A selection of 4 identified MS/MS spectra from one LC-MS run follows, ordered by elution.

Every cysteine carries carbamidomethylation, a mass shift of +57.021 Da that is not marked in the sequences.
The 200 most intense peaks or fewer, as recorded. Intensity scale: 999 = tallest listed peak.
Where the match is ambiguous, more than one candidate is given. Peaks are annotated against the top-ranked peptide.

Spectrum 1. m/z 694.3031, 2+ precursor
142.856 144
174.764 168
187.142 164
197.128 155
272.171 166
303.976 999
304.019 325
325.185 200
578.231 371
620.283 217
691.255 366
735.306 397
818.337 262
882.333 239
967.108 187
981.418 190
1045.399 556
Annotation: 272.171 [y2], 620.283 [y6], 735.306 [y7], 882.333 [y8], 1045.399 [y9], 578.231 [y10-H2O(2+)], 197.128 [b2-H2O], 325.185 [b3-H2O], 187.142 [a2]
Best match: LTQYM[Oxidation]DGSGM[Oxidation]PR (0.90)
Precursor error: +0.6 ppm; Precursor neutral mass: 1386.592 Da; Order not shown by the fragments: L1-Q3, G7-M10, P11-R12

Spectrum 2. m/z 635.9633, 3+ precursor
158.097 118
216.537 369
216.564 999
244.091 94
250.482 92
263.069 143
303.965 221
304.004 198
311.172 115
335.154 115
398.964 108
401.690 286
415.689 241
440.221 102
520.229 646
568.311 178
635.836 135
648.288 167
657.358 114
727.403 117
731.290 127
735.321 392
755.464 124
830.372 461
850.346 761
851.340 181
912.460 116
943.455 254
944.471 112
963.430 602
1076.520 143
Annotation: 520.229 [y4], 648.288 [y5], 735.321 [y6], 850.346 [y7], 963.430 [y8], 1076.520 [y9], 263.069 [b2], 830.372 [b7], 415.689 [b7(2+)], 943.455 [b8], 244.091 [EN internal]
Best match: DM[Oxidation]KPENVLLDSQGQCR (0.99)
Precursor error: -2.1 ppm; Precursor neutral mass: 1904.868 Da; Order not shown by the fragments: D1-M2, K3-V7, G13-R16

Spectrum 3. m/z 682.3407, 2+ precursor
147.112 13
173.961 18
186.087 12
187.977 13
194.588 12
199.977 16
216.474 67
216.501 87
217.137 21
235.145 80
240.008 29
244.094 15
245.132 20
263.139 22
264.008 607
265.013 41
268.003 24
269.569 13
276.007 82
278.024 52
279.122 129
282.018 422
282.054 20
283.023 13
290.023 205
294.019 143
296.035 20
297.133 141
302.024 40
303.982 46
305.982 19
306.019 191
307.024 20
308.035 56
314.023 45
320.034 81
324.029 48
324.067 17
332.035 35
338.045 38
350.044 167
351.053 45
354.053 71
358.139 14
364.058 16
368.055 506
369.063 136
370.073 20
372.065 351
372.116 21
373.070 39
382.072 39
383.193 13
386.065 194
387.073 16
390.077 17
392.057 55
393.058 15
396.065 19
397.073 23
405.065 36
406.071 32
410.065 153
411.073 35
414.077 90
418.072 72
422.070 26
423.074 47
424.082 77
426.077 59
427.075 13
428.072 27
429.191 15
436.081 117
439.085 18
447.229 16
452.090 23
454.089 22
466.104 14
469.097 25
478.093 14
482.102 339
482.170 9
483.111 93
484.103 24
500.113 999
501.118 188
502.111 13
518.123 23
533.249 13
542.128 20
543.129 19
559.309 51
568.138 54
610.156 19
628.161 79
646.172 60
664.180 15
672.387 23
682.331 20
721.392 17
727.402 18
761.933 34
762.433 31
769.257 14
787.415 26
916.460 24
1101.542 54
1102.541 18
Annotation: 147.112 [y1], 559.309 [y5], 672.387 [y6], 787.415 [y7], 916.460 [y8], 1101.542 [y10], 263.139 [b2], 235.145 [a2], 1102.541 [y10+i]
Best match: YVNAEDLPSDLK (0.90)
Precursor error: +0.1 ppm; Precursor neutral mass: 1362.667 Da; Order not shown by the fragments: Y1-V2, N3-A4, P8-L11

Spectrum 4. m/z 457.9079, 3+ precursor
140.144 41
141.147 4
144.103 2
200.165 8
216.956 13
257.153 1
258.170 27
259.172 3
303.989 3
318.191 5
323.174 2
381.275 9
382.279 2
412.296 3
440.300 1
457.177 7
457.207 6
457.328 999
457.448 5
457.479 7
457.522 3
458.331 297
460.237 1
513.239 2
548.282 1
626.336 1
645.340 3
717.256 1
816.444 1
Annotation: 548.282 [y4], 645.340 [y5], 323.174 [y5(2+)], 513.239 [b4], 626.336 [b5]
Best match: FHVEITPMLER (0.90)
Precursor error: +0.2 ppm; Precursor neutral mass: 1370.702 Da; Order not shown by the fragments: F1-E4, M8-R11

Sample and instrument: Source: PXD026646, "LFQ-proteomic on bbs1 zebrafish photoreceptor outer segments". The specimen is from Danio rerio. Outer segments isolated from dissected retinae, sucrose gradient enrichment, iST kit digestion (trypsin), iRT spike-in; nanoLC C18 (M-Class) on Q Exactive HF-X, DDA top20 HCD, label-free quantification. Sample details: material: photoreceptor outer segments (retina); genotype: wild type sibling; time: adult, 5 months; extract: sucrose gradient enriched outer segments. The proteins underwent trypsin digestion. Fragmentation type: HCD.